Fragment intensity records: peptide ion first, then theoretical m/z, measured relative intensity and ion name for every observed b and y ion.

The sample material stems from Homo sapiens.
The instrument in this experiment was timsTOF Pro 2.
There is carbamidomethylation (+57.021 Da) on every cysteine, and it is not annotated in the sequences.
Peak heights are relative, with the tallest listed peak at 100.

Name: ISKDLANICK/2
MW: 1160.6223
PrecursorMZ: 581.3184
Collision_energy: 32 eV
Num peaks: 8
307.143 24 y2
420.228 100 y3
444.245 49 b4
605.308 80 y5
718.392 55 y6
742.409 74 b7
833.419 62 y7
1048.546 59 y9

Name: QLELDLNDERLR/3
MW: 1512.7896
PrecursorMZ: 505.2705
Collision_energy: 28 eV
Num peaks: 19
222.656 10 y3^2
287.177 18 y4^2
288.203 15 y2
344.690 16 y5^2
401.712 10 y6^2
444.304 15 y3
458.254 59 y7^2
515.767 85 y8^2
572.309 62 y9^2
573.347 21 y4
599.304 6 b5
636.831 100 y10^2
670.346 9 b11^2
688.374 13 y5
693.373 26 y11^2
802.417 36 y6
915.501 7 y7
1030.528 4 y8
1143.612 3 y9

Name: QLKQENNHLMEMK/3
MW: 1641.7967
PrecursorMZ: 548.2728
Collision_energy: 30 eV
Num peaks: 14
278.153 51 y2
370.245 72 b3
407.196 47 y3
498.303 66 b4
538.236 51 y4
553.291 51 b9^2
651.320 49 y5
683.333 100 b11^2
701.334 54 y11^2
741.389 16 b6
748.853 58 b12^2
788.379 8 y6
855.432 18 b7
1016.465 71 y8

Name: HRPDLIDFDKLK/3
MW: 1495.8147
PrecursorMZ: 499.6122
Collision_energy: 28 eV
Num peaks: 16
253.627 55 b4^2
294.167 54 b2
424.225 34 b7^2
503.319 14 y4
506.247 50 b4
555.272 60 b9^2
619.320 43 b10^2
619.331 33 b5
650.387 32 y5
675.862 35 b11^2
732.415 49 b6
765.414 100 y6
847.442 24 b7
878.498 20 y7
994.510 6 b8
1109.537 28 b9

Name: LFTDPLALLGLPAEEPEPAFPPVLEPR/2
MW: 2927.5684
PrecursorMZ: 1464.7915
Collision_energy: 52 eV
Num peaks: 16
272.172 61 y2
401.214 5 y3
477.234 17 b4
514.298 23 y4
613.367 43 y5
687.371 100 b6
758.408 29 b7
807.472 85 y7
871.492 29 b8
954.541 20 y8
984.576 25 b9
1041.598 56 b10
1122.631 28 y10
1154.682 41 b11
1322.772 12 b13
1477.769 19 y13

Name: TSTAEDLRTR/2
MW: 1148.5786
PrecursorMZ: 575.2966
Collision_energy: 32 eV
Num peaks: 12
276.167 89 y2
290.135 74 b3
361.172 71 b4
432.268 62 y3
545.352 91 y4
605.241 79 b6
660.379 88 y5
789.421 41 y6
860.458 100 y7
874.427 79 b8
961.506 71 y8
975.474 63 b9

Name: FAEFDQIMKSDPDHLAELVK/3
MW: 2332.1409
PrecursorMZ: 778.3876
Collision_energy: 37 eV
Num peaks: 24
348.155 53 b3
405.248 8 y7^2
488.308 49 y4
511.287 100 y9^2
559.345 94 y5
610.251 81 b5
672.429 42 y6
676.364 85 y12^2
738.309 19 b6
809.488 20 y7
851.393 8 b7
862.456 86 y15^2
919.969 46 y16^2
923.427 32 b16^2
924.515 35 y8
987.949 58 b17^2
993.504 47 y17^2
1021.568 57 y9
1044.491 35 b18^2
1058.025 92 y18^2
1093.544 60 y19^2
1094.025 57 b19^2
1223.627 9 y11
1312.588 29 b11

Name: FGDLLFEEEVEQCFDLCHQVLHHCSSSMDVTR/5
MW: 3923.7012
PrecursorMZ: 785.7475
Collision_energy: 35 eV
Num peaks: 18
320.124 58 b3
398.187 43 y7^2
433.208 65 b4
546.292 24 b5
590.248 70 y10^2
693.361 41 b6
708.334 23 y6
764.853 54 y13^2
882.399 8 y8
951.446 39 b8
977.427 54 y16^2
1042.429 46 y9
1080.488 8 b9
1091.483 100 y18^2
1179.488 68 y10
1245.032 67 y20^2
1309.062 88 y21^2
1316.547 9 y11

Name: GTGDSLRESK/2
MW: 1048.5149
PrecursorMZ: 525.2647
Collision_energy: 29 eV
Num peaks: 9
234.145 91 y2
519.289 40 y4
632.373 35 y5
687.342 64 b7
719.405 60 y6
834.432 50 y7
891.453 100 y8
903.417 60 b9
992.501 39 y9

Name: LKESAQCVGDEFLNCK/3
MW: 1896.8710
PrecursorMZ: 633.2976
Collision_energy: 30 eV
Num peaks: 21
242.186 40 b2
307.143 34 y2
421.186 43 y3
458.261 63 b4
491.719 50 y8^2
529.298 40 b5
534.270 100 y4
541.253 71 y9^2
544.756 58 b10^2
657.357 19 b6
681.339 43 y5
685.297 49 y11^2
810.381 63 y6
817.387 7 b7
916.456 43 b8
925.408 31 y7
973.477 54 b9
982.430 25 y8
1081.498 8 y9
1217.547 7 b11
1241.529 45 y10

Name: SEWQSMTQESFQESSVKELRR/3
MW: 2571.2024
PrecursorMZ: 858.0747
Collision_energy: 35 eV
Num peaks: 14
403.161 25 b3
531.220 29 b4
573.347 22 y4
618.252 27 b5
733.392 31 y12^2
749.292 4 b6
797.913 29 y13^2
861.942 47 y14^2
912.466 75 y15^2
977.986 100 y16^2
1021.502 95 y17^2
1085.531 29 y18^2
1107.441 26 b9
1178.571 12 y19^2

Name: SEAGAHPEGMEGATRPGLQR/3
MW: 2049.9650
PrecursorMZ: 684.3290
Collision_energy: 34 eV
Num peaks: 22
217.082 21 b2
414.246 31 y7^2
416.178 4 b5
478.275 31 y9^2
553.237 64 b6
570.336 24 y5
608.317 37 y11^2
612.751 33 b13^2
636.828 41 y12^2
701.349 39 y13^2
749.875 100 y14^2
779.332 14 b8
818.405 40 y15^2
853.923 22 y16^2
874.905 30 b18^2
882.434 16 y17^2
917.953 3 y18^2
938.934 35 b19^2
955.543 18 y9
1084.586 25 y10
1096.436 14 b11
1498.743 15 y14

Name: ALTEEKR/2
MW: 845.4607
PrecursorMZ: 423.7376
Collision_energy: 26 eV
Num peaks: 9
286.176 1 b3
303.214 1 y2
415.219 1 b4
432.257 23 y3
544.261 1 b5
561.299 21 y4
662.347 100 y5
672.356 1 b6
775.431 4 y6

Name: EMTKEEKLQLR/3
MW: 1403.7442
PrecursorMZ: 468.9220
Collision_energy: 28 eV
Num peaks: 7
265.176 100 y4^2
495.252 47 b8^2
529.346 37 y4
572.838 49 y9^2
657.441 44 y5
786.483 41 y6
915.526 24 y7